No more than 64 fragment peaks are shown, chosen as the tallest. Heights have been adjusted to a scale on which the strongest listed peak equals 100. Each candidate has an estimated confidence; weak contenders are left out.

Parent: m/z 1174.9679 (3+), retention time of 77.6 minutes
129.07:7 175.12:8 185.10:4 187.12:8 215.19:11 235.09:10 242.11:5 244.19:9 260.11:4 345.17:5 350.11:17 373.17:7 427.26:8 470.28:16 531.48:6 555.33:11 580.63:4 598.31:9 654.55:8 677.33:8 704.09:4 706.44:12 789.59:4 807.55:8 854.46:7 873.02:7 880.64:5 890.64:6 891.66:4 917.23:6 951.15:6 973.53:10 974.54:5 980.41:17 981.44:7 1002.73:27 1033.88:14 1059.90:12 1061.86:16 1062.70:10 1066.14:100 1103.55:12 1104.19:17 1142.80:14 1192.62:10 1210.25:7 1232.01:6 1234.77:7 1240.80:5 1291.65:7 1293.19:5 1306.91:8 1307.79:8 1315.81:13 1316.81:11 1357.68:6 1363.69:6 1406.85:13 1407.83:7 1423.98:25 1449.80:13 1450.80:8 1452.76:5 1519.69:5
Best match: TILPHDPTADVFVIPAEEKPVEIQWVKPEPK
Estimated confidence: good, 90%
Intensity explained: 54%; Bond coverage: 15 of 30; Species: Mus musculus; Observed mass: 3521.882 Da
Fragment assignments:
129.07 7 y1-H2O
175.12 8 ?
185.10 4 ?
187.12 8 y3++ or a2
215.19 11 b2
235.09 10 ?
242.11 5 ?
244.19 9 y2
260.11 4 ?
345.17 5 ?
350.11 17 ?
373.17 7 y3
427.26 8 ?
470.28 16 y4
531.48 6 b10++
555.33 11 ?
580.63 4 ?
598.31 9 y5
654.55 8 b12++
677.33 8 b6
704.09 4 b13++
706.44 12 y18+++
789.59 4 y13++
807.55 8 ?
854.46 7 ?
873.02 7 ?
880.64 5 ?
890.64 6 ?
891.66 4 ?
917.23 6 y24+++
951.15 6 ?
973.53 10 b18++
974.54 5 ?
980.41 17 ?
981.44 7 ?
1002.73 27 y17++
1033.88 14 y27+++
1059.90 12 ?
1061.86 16 ?
1062.70 10 ?
1066.14 100 y28+++
1103.55 12 ?
1104.19 17 ?
1142.80 14 ?
1192.62 10 ?
1210.25 7 ?
1232.01 6 y21++
1234.77 7 ?
1240.80 5 ?
1291.65 7 ?
1293.19 5 ?
1306.91 8 ?
1307.79 8 b12
1315.81 13 y23-H2O++
1316.81 11 ?
1357.68 6 ?
1363.69 6 ?
1406.85 13 b13
1407.83 7 b13 iso1
1423.98 25 y25++
1449.80 13 y12
1450.80 8 y12 iso1
1452.76 5 ?
1519.69 5 ?

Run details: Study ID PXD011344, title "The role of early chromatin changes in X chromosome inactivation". Biological source: Mus musculus. Enzyme used for proteolysis: trypsin. Spectra from Orbitrap Fusion, fragmentation method HCD. Fragments were measured at unit resolution, so match them within 0.5 m/z.